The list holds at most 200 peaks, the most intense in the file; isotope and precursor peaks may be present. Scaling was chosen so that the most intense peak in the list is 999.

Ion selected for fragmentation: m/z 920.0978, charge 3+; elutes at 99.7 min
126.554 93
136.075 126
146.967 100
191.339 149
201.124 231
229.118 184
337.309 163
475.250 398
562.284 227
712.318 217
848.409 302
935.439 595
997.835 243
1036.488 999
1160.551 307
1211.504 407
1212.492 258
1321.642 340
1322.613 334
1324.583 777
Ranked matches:
  TGYEVM(+15.99)DLDGNIIGEVTSGTQSPSSGK | probable, 90%
Calculated mass: 2757.2651 Da | Intensity explained: 71% | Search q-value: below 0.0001 | Protein match: Aminomethyltransferase (gcvT, P64224) | Protein positions: 298-324 | Taxon: Staphylococcus aureus | Neutral mass: 2757.272 Da | Residues the ladder does not order: T1-N11, G14-V16, G19-Q21, P23-K27
Matched peaks: 475.250: y5 | 562.284: y6 | 848.409: y9 | 935.439: y10 | 1036.488: y11 | 1321.642: y14 | 1211.504: b11 | 1324.583: b12 | 201.124: int(VT) | 229.118: int(EV) | 136.075: immonium Y

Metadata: The material is from Staphylococcus aureus. 100 µg protein reduced (DTT), alkylated (iodoacetamide), trypsin digested, C18 cleaned; 500 ng on 50 cm PepMap C18 nanoLC, 155 min gradient; Orbitrap Fusion Lumos DDA, HCD, MS1 120k, MS2 30k. Protease: trypsin. Recorded on Orbitrap Fusion Lumos.